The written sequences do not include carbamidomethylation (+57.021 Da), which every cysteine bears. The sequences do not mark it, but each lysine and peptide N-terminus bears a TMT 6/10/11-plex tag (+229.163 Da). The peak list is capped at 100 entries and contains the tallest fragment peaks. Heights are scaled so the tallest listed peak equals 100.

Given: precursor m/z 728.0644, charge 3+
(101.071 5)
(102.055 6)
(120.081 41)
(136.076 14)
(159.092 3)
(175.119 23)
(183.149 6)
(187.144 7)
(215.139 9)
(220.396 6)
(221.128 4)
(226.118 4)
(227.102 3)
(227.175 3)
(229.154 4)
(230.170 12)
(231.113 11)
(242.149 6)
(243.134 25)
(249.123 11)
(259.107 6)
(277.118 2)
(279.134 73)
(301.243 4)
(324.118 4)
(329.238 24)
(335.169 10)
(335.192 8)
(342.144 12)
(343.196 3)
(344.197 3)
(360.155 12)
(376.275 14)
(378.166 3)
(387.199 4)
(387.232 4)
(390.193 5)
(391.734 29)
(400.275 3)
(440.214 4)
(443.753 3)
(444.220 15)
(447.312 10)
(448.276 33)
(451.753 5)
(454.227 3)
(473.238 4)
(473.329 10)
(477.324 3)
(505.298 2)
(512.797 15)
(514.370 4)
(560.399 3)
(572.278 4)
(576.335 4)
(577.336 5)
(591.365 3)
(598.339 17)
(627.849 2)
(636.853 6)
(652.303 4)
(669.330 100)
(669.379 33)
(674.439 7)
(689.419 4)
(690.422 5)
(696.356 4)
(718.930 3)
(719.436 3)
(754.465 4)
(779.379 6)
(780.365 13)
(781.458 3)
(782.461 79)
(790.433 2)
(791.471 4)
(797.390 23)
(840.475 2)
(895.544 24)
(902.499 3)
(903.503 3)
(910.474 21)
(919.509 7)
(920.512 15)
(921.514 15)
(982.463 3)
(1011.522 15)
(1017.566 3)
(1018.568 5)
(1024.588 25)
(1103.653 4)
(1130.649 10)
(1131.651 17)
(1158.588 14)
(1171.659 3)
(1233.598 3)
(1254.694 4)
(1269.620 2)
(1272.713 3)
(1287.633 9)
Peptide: VPGDALLEFTLQPQGPDR, 99%
Modified residues: only the fixed ones | Theoretical neutral mass: 2181.1633 Da | Explained intensity: 61% | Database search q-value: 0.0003 | Observed mass: 2181.171 Da
Assigned peaks:
mz,ion
175.119,y1
387.199,y3
444.220,y4
572.278,y5
669.330,y6
335.169,y6++
797.390,y7
910.474,y8
1011.522,y9
1158.588,y10
1287.633,y11
329.238,b1
598.339,b4
669.379,b5
782.461,b6
895.544,b7
1024.588,b8
1171.659,b9
1272.713,b10
652.303,y6-NH3
779.379,y7-H2O
780.365,y7-NH3
390.193,y7-H2O++
1269.620,y11-H2O
1254.694,b10-H2O
301.243,a1
754.465,a6
187.144,internal-TL-CO
215.139,internal-TL
221.128,internal-FT-CO
226.118,internal-QP
227.175,internal-LL
231.113,internal-FT-H2O
242.149,internal-LQ
243.134,internal-LE
249.123,internal-FT
259.107,internal-EF-H2O
277.118,internal-EF
343.196,internal-TLQ
360.155,internal-EFT-H2O
378.166,internal-EFT
454.227,internal-PGDAL
101.071,Q immonium
102.055,E immonium
120.081,F immonium
230.170,intact tag

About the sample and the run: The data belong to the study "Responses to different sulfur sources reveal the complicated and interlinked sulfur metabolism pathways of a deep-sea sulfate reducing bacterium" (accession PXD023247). The biological source of the sample is Oceanidesulfovibrio marinus. Sample details: run type: fraction series; strain: CS1; material: cells. Enzyme: trypsin. Run on Q Exactive Plus, fragmented with HCD.